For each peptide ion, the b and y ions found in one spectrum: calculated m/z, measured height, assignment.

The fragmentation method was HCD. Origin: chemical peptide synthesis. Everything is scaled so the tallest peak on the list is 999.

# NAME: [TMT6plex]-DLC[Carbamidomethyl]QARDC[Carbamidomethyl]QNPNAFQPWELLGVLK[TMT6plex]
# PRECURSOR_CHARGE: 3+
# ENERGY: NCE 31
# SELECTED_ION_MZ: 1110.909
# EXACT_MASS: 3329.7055
mass/charge	INTENSITY	ion
345.197	100	b1
376.276	300	y1
489.360	270	y2
544.771	120	b7++
588.428	90	y3
642.400	100	y9++
645.450	519	y4
745.838	170	b10++
758.534	310	y5
851.385	110	b12++
871.618	190	y6
886.904	300	b13++
921.030	80	y14++
960.438	340	b14++
1000.660	180	y7
1024.467	999	b15++
1088.536	100	b7
1166.033	60	b17++
1186.740	80	y8
1230.555	300	b18++
1283.792	729	y9
1287.097	160	b19++
1343.639	100	b20++
1372.150	50	b21++
1411.851	80	y10
1421.684	50	b22++
1490.668	70	b10
END

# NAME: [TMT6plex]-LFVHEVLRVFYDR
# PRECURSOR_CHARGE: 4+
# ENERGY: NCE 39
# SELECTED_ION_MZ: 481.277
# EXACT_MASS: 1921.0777
mass/charge	INTENSITY	ion
175.119	519	y1
290.146	50	y2
343.254	729	b1
363.729	90	b4++
408.587	20	b8+++
428.250	140	b5++
445.239	80	y10+++
453.209	110	y3
477.784	50	b6++
484.769	60	y7++
490.323	999	b2
534.303	230	y8++
589.391	450	b3
598.825	420	y9++
600.278	160	y4
612.377	10	b8++
667.354	150	y10++
699.346	150	y5
716.888	20	y11++
726.450	30	b4
790.423	20	y12++
END

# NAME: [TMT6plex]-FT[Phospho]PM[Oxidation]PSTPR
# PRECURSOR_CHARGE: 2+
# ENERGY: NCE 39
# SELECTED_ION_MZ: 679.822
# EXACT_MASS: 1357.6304
mass/charge	INTENSITY	ion
175.119	370	y1
272.172	779	y2
373.219	190	y3
377.239	999	b1
401.200	30	y7++
557.304	819	y5
558.253	370	b2
655.305	30	b3
801.392	679	y7
END

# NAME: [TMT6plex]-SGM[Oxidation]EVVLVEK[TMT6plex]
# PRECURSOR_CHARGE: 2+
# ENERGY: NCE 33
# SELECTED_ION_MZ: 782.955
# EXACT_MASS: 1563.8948
mass/charge	INTENSITY	ion
317.202	350	b1
374.224	190	b2
376.276	999	y1
505.318	609	y2
521.259	60	b3
604.387	410	y3
650.302	150	b4
717.471	460	y4
749.370	150	b5
816.539	260	y5
848.439	130	b6
915.608	110	y6
961.523	90	b7
1044.650	60	y7
1060.591	60	b8
1189.634	30	b9
END

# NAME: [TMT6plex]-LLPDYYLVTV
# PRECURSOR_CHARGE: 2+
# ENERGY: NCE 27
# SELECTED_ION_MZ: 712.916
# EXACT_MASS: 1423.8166
mass/charge	INTENSITY	ion
219.134	430	y2
318.202	80	y3
456.338	70	b2
668.418	110	b4
831.481	699	b5
994.545	999	b6
1107.629	559	b7
1206.697	270	b8
END

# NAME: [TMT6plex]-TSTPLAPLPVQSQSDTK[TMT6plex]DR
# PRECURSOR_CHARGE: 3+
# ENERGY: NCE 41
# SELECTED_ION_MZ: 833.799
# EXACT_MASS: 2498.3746
mass/charge	INTENSITY	ion
175.119	380	y1
290.146	40	y2
331.218	240	b1
374.729	220	y4++
418.250	330	b2
432.243	30	y5++
475.759	20	y6++
519.298	999	b3
539.788	20	y7++
583.304	50	y8++
616.350	30	b4
696.868	30	y10++
729.434	679	b5
745.394	370	y11++
748.451	300	y4
800.472	899	b6
801.936	30	y12++
850.462	60	y13++
863.478	40	y5
885.981	20	y14++
897.524	50	b7
950.510	50	y6
991.049	10	y16++
1010.608	120	b8
1078.569	30	y7
1165.601	110	y8
1293.660	50	y9
1392.728	30	y10
1489.781	150	y11
1602.865	20	y12
1699.918	20	y13
END

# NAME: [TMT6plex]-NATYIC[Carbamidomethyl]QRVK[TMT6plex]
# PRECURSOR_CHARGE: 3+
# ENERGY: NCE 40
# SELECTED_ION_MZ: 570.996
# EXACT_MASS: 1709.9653
mass/charge	INTENSITY	ion
344.213	150	b1
376.276	999	y1
380.256	40	y4++
415.250	150	b2
460.271	40	y5++
475.344	290	y2
516.298	350	b3
598.345	40	y7++
618.821	110	b8++
648.868	80	y8++
679.361	440	b4
684.387	100	y9++
792.445	200	b5
919.534	50	y5
952.476	50	b6
1032.619	50	y6
1080.535	40	b7
1195.682	50	y7
END

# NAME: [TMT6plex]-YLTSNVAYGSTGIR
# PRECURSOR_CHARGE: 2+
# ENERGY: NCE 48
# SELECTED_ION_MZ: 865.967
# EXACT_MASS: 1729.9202
mass/charge	INTENSITY	ion
175.119	669	y1
288.203	60	y2
345.224	150	y3
393.234	999	b1
446.272	70	y4
506.318	400	b2
533.304	30	y5
590.326	70	y6
607.365	220	b3
694.397	190	b4
753.389	40	y7
808.440	430	b5
824.426	60	y8
907.509	80	b6
923.495	10	y9
978.546	50	b7
1037.537	20	y10
1124.569	20	y11
1225.617	20	y12
1338.701	20	y13
END

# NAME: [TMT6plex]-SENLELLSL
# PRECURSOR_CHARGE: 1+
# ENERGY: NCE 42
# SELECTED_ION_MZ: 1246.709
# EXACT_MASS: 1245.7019
mass/charge	INTENSITY	ion
219.134	20	y2
317.202	300	b1
446.245	559	b2
560.288	999	b3
673.372	370	b4
802.414	519	b5
915.498	50	b6
END

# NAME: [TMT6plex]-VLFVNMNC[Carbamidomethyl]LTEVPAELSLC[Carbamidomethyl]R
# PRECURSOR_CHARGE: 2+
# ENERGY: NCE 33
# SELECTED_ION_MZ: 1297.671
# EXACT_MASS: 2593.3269
mass/charge	INTENSITY	ion
175.119	100	y1
329.239	679	b1
335.150	50	y2
442.323	629	b2
448.234	30	y3
535.266	110	y4
589.391	719	b3
648.350	240	y5
688.460	509	b4
774.381	40	y13++
777.392	40	y6
802.502	330	b5
848.429	40	y7
933.543	210	b6
945.482	999	y8
1044.551	230	y9
1047.586	140	b7
1173.593	120	y10
1207.616	70	b8
1274.641	140	y11
1320.701	120	b9
1387.725	50	y12
1421.748	40	b10
1547.756	60	y13
1550.791	130	b11
1649.859	140	b12
1661.799	60	y14
1792.839	40	y15
1906.882	70	y16
END

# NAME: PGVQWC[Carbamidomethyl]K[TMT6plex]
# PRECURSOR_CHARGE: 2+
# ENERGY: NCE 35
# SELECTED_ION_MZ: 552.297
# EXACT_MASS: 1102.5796
mass/charge	INTENSITY	ion
155.081	949	b2
254.150	500	b3
376.276	589	y1
382.208	380	b4
425.726	30	y4++
536.306	999	y2
568.288	40	b5
722.386	779	y3
850.444	260	y4
949.513	50	y5
1006.534	90	y6
END

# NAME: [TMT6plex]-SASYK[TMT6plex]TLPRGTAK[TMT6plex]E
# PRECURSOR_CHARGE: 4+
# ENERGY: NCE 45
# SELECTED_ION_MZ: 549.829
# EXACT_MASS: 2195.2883
mass/charge	INTENSITY	ion
148.060	80	y1
317.202	350	b1
388.239	310	b2
475.271	509	b3
488.298	120	b9+++
494.293	150	y7++
498.300	919	b5++
505.318	420	y2
507.305	20	b10+++
520.328	20	y10+++
540.987	30	b11+++
548.824	999	b6++
550.835	100	y8++
564.666	20	b12+++
574.682	40	y11+++
576.355	350	y3
601.359	90	y9++
603.693	70	y12+++
605.366	519	b7++
627.372	80	y13+++
653.892	80	b8++
677.403	140	y4
734.425	440	y5
846.496	50	b12++
940.554	70	y13++
987.578	60	y7
END